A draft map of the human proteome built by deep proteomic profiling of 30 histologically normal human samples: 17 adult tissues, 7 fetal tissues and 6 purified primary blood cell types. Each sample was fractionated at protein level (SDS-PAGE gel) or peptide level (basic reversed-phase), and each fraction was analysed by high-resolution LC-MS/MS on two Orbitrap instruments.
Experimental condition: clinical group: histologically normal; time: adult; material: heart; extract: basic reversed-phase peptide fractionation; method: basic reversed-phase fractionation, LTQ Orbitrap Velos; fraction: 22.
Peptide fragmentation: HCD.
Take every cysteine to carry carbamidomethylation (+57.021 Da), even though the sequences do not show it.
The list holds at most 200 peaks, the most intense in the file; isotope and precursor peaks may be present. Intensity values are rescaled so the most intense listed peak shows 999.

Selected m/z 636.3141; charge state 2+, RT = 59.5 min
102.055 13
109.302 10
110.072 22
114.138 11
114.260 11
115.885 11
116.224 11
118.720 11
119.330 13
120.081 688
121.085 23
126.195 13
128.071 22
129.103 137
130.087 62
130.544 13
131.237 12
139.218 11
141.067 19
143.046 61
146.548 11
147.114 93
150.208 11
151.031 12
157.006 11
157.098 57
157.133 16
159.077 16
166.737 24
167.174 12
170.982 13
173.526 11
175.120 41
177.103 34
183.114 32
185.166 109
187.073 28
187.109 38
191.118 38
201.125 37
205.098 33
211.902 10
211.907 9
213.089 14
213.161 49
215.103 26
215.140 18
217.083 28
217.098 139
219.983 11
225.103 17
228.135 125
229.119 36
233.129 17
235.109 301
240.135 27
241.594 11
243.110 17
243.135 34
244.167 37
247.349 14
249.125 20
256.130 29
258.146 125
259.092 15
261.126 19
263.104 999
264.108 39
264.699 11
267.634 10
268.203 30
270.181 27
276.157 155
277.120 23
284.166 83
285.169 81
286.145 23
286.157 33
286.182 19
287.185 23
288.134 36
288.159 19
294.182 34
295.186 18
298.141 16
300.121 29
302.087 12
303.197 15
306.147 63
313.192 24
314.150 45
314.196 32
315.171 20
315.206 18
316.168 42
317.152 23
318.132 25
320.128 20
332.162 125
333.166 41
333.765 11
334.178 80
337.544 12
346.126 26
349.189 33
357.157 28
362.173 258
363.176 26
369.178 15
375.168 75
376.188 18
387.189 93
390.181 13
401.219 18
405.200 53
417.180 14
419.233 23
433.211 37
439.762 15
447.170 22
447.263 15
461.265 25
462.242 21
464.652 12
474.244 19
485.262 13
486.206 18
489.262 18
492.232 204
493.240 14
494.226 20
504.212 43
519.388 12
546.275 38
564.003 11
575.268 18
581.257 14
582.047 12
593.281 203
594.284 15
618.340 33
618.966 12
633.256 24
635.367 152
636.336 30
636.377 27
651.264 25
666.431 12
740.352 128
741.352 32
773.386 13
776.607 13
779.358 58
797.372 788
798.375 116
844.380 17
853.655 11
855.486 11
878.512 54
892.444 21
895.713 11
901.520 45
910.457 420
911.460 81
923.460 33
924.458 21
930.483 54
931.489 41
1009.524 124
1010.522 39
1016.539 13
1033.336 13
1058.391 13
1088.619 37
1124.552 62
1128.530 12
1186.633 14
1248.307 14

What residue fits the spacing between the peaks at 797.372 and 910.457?
The gap comes to 113.085. The residue that fits is leucine or isoleucine (L/I), residue mass 113.084.

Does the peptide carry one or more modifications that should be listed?
No, none to report.

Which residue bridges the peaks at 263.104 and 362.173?
The gap comes to 99.069. The residue that fits is valine (V), residue mass 99.068.

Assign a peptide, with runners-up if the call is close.
FDVLGFTSEEK [0.99]

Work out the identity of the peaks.
imm E 102.055, imm F 120.081, imm F isotope 121.085, y1-H2O 129.103, y1-NH3 130.087, y1 147.114, int GF-CO 177.103, int VL-CO 185.166, int DV-CO 187.109, int GF 205.098, int VL 213.161, int DV 215.103, int SE 217.083, a2 235.109, int FT 249.125, y2-H2O 258.146, int EE 259.092, b2 263.104, b2 isotope 264.108, int VLG 270.181, y2 276.157, int GFT-H2O 288.134, int TSE-H2O 300.121, int GFT 306.147, int TSE 318.132, a3 334.178, int SEE 346.126, b3 362.173, b3 isotope 363.176, y3-H2O 387.189, y7-H2O 2+ 390.181, y3 405.200, int LGFT 419.233, y4 492.232, y4 isotope 493.240, y5-H2O 575.268, y5 593.281, y5 isotope 594.284, y6 740.352, y6 isotope 741.352, y7-H2O 779.358, y7 797.372, y7 isotope 798.375, y8-H2O 892.444, y8 910.457, y8 isotope 911.460, y9 1009.524, y9 isotope 1010.522, y10 1124.552

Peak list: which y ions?
y1, y2, y3, y4, y5, y6, y7, y8, y9 and y10.

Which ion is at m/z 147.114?
Peak m/z 147.114 -> y1: the last residue (K), charge 1+.

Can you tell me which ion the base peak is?
m/z: 263.104 | Ion: b2 | Description: the first 2 residues (FD), charge 1+

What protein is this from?
Myosin-6 (MYH6, P13533), residues 337 to 347 (other genes whose proteins hold it: 1).